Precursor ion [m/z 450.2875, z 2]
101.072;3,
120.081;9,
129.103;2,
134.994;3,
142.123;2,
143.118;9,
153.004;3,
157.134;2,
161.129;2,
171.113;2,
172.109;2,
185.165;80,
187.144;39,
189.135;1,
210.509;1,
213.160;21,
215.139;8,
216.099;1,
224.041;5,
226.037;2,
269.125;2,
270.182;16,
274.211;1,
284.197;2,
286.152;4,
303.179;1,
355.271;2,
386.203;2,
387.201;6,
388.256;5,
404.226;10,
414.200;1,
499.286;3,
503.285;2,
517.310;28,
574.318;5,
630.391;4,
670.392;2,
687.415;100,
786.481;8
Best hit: LVGIITNR[Methyl] 90%
Precursor error: +0.5 ppm | Matched intensity: 86% | Backbone bonds with an ion: 7 of 7 | Source protein: Inosine-5'-monophosphate dehydrogenase (guaB, P21879) | Location: 134-141 | Order not fixed by the main ion series: none
Peak assignments: 143.118 is GI-CO internal, 171.113 is GI internal, 172.109 is y1-NH3, 185.165 is a2, 187.144 is IT-CO internal, 189.135 is y1, 213.160 is b2, 215.139 is IT internal, 216.099 is TN internal, 270.182 is b3, 284.197 is GII internal, 286.152 is y2-NH3, 303.179 is y2, 387.201 is y3-NH3, 404.226 is y3, 517.310 is y4, 630.391 is y5, 670.392 is y6-NH3, 687.415 is y6, 786.481 is y7

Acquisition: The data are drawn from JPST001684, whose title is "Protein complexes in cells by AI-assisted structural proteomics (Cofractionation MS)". The sample is from Bacillus subtilis subsp. subtilis str. 168. The sample: strain: 168. Proteins were digested with trypsin. Analysis was carried out on Q Exactive.